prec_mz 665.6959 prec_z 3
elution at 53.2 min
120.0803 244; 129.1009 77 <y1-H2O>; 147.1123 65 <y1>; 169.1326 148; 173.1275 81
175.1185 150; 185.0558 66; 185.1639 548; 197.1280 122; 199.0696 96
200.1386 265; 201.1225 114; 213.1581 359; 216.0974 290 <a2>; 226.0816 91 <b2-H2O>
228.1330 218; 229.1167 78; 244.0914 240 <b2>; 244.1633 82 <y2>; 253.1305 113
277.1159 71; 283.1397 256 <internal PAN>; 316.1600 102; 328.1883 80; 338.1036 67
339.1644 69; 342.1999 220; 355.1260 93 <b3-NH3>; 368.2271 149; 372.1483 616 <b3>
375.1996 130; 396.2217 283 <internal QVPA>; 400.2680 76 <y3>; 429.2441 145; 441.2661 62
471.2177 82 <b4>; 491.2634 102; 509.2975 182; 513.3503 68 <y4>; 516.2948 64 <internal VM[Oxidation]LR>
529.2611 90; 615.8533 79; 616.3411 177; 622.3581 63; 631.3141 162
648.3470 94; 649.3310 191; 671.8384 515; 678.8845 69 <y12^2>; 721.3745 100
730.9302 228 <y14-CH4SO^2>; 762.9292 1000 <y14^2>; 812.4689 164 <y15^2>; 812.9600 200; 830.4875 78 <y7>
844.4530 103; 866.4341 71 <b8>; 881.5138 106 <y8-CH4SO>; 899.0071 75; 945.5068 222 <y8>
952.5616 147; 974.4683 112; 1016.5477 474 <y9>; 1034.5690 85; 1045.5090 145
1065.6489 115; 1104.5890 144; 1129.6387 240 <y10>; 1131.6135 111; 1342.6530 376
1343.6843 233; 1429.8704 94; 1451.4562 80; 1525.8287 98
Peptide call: NEQVPANLIADAVM[Oxidation]LRPK
Estimated confidence: high
Calculated monoisotopic mass: 1994.0619 Da | Precursor error: +2.0 ppm | Bonds covered: 12 of 17 | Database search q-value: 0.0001 | Source protein: SWI/SNF chromatin remodeling complex core catalytic subunit swsn-4 (swsn-4, G5EF53) | Position in protein: 108-125 | Neutral mass: 1994.066 Da

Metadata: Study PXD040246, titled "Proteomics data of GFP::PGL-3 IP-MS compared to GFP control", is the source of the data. Sample origin: Caenorhabditis elegans. The sample: material: embryos; treatment: heat stress (26 °C); extract: GFP-Trap immunoprecipitation. Proteins were proteolysed with trypsin. Instrument and fragmentation method: Orbitrap Exploris 480, HCD.